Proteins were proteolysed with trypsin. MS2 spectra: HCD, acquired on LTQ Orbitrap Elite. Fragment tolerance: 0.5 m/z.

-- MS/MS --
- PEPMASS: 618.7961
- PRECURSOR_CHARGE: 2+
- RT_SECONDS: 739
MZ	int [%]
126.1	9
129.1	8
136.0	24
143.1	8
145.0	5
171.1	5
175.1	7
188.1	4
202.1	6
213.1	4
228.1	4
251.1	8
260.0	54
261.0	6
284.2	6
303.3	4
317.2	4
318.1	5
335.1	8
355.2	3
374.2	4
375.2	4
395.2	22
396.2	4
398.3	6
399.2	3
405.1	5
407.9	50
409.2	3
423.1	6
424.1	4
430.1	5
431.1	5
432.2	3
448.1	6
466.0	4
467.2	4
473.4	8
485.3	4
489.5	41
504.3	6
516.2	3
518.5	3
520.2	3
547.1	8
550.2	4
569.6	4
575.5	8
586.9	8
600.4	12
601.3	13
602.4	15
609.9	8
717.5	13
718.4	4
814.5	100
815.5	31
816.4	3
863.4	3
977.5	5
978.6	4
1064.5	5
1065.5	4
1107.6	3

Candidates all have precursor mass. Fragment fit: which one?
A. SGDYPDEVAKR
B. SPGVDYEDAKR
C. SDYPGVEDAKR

The peptide is SGDYPDEVAKR (A). How many b and y ions match? 17 for A, 6 for B and 8 for C.

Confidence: 0.99
Identified fragments:
Y immonium: 136.0
b2: 145.0
y1: 175.1
b3: 260.0
y2: 303.3
y3: 374.2
a4: 395.2
b4-H2O: 405.1
y7++: 407.9
b4: 423.1
y4: 473.4
y8++: 489.5
b5: 520.2
y5: 602.4
parent-H2O++: 609.9
y6: 717.5
y6 isotope: 718.4
y7: 814.5
y7 isotope: 815.5
b8: 863.4
y8: 977.5
y8 isotope: 978.6